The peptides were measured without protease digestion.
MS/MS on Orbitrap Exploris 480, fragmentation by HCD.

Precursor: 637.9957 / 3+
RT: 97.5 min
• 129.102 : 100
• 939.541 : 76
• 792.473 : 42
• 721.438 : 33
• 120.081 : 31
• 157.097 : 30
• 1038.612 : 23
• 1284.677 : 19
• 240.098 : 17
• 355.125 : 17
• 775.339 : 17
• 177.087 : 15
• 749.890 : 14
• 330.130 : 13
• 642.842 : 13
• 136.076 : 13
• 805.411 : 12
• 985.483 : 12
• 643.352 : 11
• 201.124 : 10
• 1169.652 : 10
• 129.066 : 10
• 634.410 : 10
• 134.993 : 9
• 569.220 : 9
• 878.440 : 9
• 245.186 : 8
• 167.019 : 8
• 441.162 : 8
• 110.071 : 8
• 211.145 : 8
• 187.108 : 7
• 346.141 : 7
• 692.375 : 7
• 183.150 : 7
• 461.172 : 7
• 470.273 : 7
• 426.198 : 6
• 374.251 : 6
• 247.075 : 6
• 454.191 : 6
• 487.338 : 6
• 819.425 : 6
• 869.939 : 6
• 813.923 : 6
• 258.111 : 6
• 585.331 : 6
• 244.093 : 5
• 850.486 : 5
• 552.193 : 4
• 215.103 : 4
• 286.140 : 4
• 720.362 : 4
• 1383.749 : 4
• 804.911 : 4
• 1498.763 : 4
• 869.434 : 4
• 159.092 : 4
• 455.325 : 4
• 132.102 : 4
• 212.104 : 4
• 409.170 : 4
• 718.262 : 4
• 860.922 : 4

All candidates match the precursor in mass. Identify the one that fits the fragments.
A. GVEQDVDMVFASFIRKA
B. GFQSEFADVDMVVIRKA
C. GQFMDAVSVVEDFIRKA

Choose A, GVEQDVDMVFASFIRKA.

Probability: 0.99
Matched peaks: 374.251 y3, 487.338 y4, 634.410 y5, 721.438 y6, 792.473 y7, 939.541 y8, 470.273 y8^2, 1038.612 y9, 1169.652 y10, 585.331 y10^2, 1284.677 y11, 642.842 y11^2, 1383.749 y12, 692.375 y12^2, 1498.763 y13, 749.890 y13^2, 813.923 y14^2, 878.440 y15^2, 157.097 b2, 286.140 b3, 201.124 y2-NH3, 804.911 y14-H2O^2, 805.411 y14-NH3^2, 869.434 y15-H2O^2, 129.102 a2, 187.108 int DV-CO, 215.103 int DV, 240.098 int EQ-H2O, 244.093 int QD, 247.075 int DM, 258.111 int EQ, 330.130 int DVD, 346.141 int VDM, 461.172 int DVDM, 120.081 Imm-F, 869.939 y15-H2O^2+i